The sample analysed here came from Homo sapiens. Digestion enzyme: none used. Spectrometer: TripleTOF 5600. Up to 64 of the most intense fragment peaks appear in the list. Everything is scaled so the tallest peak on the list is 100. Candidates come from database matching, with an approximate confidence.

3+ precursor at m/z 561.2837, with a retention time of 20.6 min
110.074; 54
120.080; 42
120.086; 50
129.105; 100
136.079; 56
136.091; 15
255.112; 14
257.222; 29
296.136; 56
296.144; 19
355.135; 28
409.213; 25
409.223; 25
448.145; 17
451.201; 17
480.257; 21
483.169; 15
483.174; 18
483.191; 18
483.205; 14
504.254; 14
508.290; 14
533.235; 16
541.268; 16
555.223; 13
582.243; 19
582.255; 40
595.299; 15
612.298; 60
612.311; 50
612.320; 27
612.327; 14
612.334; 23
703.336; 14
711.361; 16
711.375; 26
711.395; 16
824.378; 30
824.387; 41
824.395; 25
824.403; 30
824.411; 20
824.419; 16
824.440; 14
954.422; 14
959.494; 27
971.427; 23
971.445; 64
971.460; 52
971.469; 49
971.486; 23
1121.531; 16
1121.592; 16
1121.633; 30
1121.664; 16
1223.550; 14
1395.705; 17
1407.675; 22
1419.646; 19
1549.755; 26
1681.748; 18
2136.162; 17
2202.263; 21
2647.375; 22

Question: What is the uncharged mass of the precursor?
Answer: With 1.00728 as the proton mass, (m/z − 1.00728) × 3 = 1680.829 Da.

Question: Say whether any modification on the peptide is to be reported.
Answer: Affirmative: cyclisation to pyroglutamate on the N-terminus.

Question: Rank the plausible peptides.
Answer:
1. (-17.03)-QNEQVKNFVASHIAN: near certain, 99%

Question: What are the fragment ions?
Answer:
internal ASH	296.136
immonium H	110.074
b8	971.460
y6	612.311
immonium F	120.080
b7	824.387
b5	582.255
b3	355.135
y7	711.375
b14	1549.755
internal ASHI	409.223
b4	483.191
y5	541.268
y6-NH3	595.299
b8-NH3	954.422